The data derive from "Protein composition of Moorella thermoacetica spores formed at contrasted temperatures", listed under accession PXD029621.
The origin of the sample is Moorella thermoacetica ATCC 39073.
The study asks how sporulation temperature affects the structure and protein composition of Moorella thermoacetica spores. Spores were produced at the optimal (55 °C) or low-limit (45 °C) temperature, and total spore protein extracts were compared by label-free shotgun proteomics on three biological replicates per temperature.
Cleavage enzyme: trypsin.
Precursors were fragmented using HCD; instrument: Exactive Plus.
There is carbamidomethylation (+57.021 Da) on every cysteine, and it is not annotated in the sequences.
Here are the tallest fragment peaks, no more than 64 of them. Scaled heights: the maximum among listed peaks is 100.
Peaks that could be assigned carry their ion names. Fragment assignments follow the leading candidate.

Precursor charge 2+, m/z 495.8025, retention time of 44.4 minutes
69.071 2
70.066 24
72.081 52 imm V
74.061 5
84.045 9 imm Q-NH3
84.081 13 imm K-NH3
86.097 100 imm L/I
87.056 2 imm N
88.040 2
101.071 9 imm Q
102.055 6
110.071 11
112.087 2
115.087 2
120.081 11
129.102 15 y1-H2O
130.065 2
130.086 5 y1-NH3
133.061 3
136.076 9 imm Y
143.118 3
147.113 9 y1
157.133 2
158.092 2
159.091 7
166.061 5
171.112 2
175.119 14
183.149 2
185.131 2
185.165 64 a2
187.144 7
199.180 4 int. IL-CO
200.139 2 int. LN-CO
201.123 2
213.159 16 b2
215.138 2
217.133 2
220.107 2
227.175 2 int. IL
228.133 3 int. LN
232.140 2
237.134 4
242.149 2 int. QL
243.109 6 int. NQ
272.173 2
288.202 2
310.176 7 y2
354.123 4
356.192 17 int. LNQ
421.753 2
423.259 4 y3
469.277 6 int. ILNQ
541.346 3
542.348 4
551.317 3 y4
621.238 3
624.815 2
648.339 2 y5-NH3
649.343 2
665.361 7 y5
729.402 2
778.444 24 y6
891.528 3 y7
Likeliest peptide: VILNQLYK (99%)
Modified residues: none | Precursor error: -0.5 ppm | Intensity explained: 72% | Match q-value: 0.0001